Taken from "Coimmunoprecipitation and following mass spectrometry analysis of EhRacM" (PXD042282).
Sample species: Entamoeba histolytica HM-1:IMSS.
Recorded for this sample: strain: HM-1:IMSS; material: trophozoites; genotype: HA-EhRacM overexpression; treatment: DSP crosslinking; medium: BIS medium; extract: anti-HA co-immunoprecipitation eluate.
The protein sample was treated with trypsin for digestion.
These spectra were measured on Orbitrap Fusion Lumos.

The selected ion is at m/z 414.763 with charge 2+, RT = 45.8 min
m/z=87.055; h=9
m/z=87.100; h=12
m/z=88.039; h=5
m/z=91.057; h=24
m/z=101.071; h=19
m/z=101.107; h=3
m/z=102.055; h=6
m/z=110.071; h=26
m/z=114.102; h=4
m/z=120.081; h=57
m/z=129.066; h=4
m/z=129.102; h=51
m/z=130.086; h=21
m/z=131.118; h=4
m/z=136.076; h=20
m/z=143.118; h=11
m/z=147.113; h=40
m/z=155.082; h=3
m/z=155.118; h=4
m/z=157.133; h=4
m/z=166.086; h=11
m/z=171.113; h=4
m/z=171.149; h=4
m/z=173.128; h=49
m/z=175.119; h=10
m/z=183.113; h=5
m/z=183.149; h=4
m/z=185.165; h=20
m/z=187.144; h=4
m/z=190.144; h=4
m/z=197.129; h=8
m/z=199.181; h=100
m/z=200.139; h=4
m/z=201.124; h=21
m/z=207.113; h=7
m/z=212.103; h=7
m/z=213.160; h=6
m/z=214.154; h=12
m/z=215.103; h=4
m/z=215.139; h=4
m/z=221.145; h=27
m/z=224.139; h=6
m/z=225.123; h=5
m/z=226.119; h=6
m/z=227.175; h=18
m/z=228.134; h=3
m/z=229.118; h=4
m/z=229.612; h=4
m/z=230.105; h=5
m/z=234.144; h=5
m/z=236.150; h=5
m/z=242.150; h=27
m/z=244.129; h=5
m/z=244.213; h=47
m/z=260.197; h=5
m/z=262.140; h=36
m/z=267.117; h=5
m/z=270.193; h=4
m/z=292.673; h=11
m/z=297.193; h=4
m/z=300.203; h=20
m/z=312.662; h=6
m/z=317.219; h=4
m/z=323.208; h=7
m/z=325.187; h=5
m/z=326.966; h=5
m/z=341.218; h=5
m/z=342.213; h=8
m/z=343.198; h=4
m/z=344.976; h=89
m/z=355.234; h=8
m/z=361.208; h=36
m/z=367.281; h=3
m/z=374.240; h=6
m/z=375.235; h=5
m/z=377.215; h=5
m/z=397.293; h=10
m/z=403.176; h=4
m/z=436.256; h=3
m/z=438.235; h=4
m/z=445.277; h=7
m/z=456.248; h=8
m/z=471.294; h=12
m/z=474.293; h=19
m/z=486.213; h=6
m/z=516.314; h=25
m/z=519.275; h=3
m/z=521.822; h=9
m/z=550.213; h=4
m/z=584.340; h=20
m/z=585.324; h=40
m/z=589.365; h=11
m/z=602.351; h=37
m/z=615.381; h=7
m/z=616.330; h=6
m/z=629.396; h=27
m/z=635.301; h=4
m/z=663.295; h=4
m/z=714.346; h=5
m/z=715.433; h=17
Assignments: y1 (147.113); y2 (262.140); y3 (361.208); y4 (474.293); y5 (602.351); y6 (715.433); b2 (227.175); b3 (355.234); y1-H2O (129.102); y1-NH3 (130.086); y2-H2O (244.129); y3-H2O (343.198); y5-H2O (584.340); y5-NH3 (585.324); y5-H2O++ (292.673); a2 (199.181); QIV internal (341.218); QIVD internal (456.248); D immonium (88.039); Q immonium (101.071); K immonium (101.107)
Peptide matches:
1) LIQIVDK [99%]
Formula: C38H69N9O11
Calculated mass: 827.5117 Da
Share of listed intensity explained: 37%
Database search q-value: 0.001
Source protein: Rap/Ran GTPase activating protein, putative (EHI_151270, C4LSH0)
Residues: 169-175
Protein's organism: Entamoeba histolytica